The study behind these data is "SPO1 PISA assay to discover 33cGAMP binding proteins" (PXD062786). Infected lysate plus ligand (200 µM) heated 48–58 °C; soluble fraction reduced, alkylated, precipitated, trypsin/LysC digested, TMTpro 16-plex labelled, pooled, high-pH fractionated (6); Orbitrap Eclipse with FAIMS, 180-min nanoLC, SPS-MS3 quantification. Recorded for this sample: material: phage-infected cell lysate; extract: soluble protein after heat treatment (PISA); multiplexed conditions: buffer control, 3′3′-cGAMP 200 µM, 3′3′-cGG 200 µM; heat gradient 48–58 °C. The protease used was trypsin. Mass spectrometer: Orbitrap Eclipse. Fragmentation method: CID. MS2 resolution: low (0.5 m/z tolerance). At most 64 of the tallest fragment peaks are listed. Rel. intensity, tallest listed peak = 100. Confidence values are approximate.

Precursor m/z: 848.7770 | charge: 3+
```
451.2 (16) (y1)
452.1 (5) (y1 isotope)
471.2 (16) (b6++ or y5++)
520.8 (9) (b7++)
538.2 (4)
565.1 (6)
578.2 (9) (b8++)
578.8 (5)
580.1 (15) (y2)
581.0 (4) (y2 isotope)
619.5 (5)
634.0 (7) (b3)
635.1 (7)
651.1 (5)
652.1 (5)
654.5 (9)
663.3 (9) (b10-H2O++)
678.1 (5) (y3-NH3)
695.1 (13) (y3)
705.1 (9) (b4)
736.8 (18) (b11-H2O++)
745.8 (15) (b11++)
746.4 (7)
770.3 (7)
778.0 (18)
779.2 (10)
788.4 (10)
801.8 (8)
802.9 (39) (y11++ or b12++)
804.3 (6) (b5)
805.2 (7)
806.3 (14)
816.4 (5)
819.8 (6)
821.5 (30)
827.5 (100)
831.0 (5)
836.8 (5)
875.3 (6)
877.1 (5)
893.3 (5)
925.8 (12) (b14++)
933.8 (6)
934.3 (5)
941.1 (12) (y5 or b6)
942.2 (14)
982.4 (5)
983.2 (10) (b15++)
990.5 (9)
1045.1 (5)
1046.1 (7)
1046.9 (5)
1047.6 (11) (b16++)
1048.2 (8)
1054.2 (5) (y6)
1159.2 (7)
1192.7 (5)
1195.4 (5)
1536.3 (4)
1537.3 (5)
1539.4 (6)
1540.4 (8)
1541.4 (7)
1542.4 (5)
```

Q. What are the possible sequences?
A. [TMTpro]-TLDAVHVDTSM[Oxidation]LVM[Oxidation]DEK[TMTpro] 0.99

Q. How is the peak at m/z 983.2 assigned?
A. m/z 983.2 is identified as b15++, representing the first 15 residues (TLDAVHVDTSMLVMD), charge 2+.

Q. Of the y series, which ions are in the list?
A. y1, y2, y3 and y6.

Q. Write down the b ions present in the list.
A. b3, b4, b5, b7, b8, b11, b14, b15 and b16.

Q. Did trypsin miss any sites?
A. The peptide contains none.